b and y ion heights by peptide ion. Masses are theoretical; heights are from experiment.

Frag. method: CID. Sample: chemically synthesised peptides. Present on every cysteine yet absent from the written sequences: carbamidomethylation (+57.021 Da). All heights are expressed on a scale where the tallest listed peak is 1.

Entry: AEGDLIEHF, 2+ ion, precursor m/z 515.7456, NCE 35
166.086 0.03 (y1)
201.087 0.28 (b2)
258.108 0.03 (b3)
273.140 0.01 (y4^2+)
303.145 0.09 (y2)
373.135 0.10 (b4)
387.195 0.01 (y6^2+)
415.706 0.03 (y7^2+)
432.188 0.29 (y3)
433.206 0.13 (b8^2+)
480.227 0.06 (y8^2+)
486.219 0.16 (b5)
545.272 0.34 (y4)
599.304 0.11 (b6)
658.356 0.21 (y5)
728.346 0.03 (b7)
773.383 0.08 (y6)
830.404 1.00 (y7)
865.405 0.07 (b8)
959.447 0.01 (y8)

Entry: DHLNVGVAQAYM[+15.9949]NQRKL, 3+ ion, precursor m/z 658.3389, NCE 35
253.093 0.21 (b2)
260.197 0.01 (y2)
290.148 0.01 (b5^2+)
329.703 0.01 (y5^2+)
366.177 0.12 (b3)
368.193 0.01 (b7^2+)
403.711 0.02 (b8^2+)
416.298 0.02 (y3)
467.741 0.01 (b9^2+)
480.220 0.05 (b4)
484.753 0.02 (y7^2+)
503.259 0.02 (b10^2+)
520.271 0.03 (y8^2+)
544.357 0.03 (y4)
579.289 0.13 (b5)
584.301 0.04 (y9^2+)
584.791 0.04 (b11^2+)
619.819 0.19 (y10^2+)
636.310 0.03 (b6)
658.309 0.01 (b12^2+)
658.399 0.01 (y5)
669.353 0.02 (y11^2+)
697.864 0.43 (y12^2+)
715.330 0.04 (b13^2+)
735.378 0.06 (b7)
747.398 0.17 (y13^2+)
779.359 0.01 (b14^2+)
804.420 0.83 (y14^2+)
805.435 0.29 (y6)
806.416 0.05 (b8)
857.410 0.03 (b15^2+)
860.962 1.00 (y15^2+)
921.457 0.01 (b16^2+)
929.491 0.01 (y16^2+)
934.474 0.02 (b9)
968.498 0.04 (y7)
1005.511 0.02 (b10)
1039.535 0.03 (y8)
1167.594 0.01 (y9)
1168.575 0.01 (b11)
1238.631 0.01 (y10)
1315.610 0.01 (b12)
1337.699 0.01 (y11)
1394.721 0.01 (y12)
1429.653 0.01 (b13)
1493.789 0.01 (y13)

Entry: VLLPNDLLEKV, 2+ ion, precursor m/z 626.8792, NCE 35
213.160 0.25 (b2)
246.181 0.06 (y2)
301.200 0.01 (y5^2+)
326.244 0.21 (b3)
358.713 0.01 (y6^2+)
375.224 0.03 (y3)
423.297 0.01 (b4)
464.261 0.16 (y8^2+)
488.308 0.03 (y4)
520.803 0.79 (y9^2+)
537.340 0.01 (b5)
568.340 0.03 (b10^2+)
577.345 0.03 (y10^2+)
601.392 0.02 (y5)
652.366 0.01 (b6)
716.419 0.01 (y6)
765.451 0.03 (b7)
830.462 0.01 (y7)
878.535 0.04 (b8)
927.515 1.00 (y8)
1007.577 0.16 (b9)
1040.599 0.28 (y9)
1135.672 0.01 (b10)
1153.683 0.01 (y10)

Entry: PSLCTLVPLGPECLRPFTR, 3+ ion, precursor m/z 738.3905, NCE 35
276.167 0.01 (y2)
298.176 0.02 (b3)
338.698 0.01 (y5^2+)
395.240 0.01 (y6^2+)
423.235 0.01 (y3)
458.207 0.04 (b4)
475.255 0.02 (y7^2+)
520.288 0.03 (y4)
539.777 0.02 (y8^2+)
559.254 0.03 (b5)
588.303 0.03 (y9^2+)
616.814 0.09 (y10^2+)
672.339 0.11 (b6)
673.356 0.10 (y11^2+)
676.389 0.08 (y5)
721.882 1.00 (y12^2+)
771.407 0.50 (b7)
771.417 0.50 (y13^2+)
789.473 0.03 (y6)
827.958 0.20 (y14^2+)
847.442 0.02 (b15^2+)
868.460 0.04 (b8)
949.504 0.06 (y7)
981.544 0.02 (b9)
1015.040 0.13 (y17^2+)
1020.026 0.03 (b18^2+)
1038.565 0.02 (b10)
1058.556 0.12 (y18^2+)
1078.546 0.02 (y8)
1135.618 0.01 (b11)
1175.599 0.01 (y9)
1232.620 0.01 (y10)
1264.661 0.01 (b12)

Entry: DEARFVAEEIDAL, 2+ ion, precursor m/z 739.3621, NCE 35
245.077 0.01 (b2)
316.114 0.01 (b3)
318.166 0.04 (y3)
395.198 0.01 (b7^2+)
431.250 0.03 (y4)
459.719 0.01 (b8^2+)
472.215 0.02 (b4)
524.241 0.07 (b9^2+)
560.293 0.09 (y5)
580.783 0.09 (b10^2+)
581.809 0.01 (y10^2+)
617.327 0.12 (y11^2+)
619.283 0.02 (b5)
638.296 0.31 (b11^2+)
673.815 1.00 (b12^2+)
681.849 0.01 (y12^2+)
689.335 0.06 (y6)
718.352 0.15 (b6)
760.372 0.07 (y7)
789.389 0.11 (b7)
859.441 0.01 (y8)
918.432 0.23 (b8)
1006.509 0.01 (y9)
1047.474 0.17 (b9)
1160.558 0.20 (b10)
1162.610 0.01 (y10)
1233.647 0.03 (y11)
1275.585 0.07 (b11)
1346.622 0.02 (b12)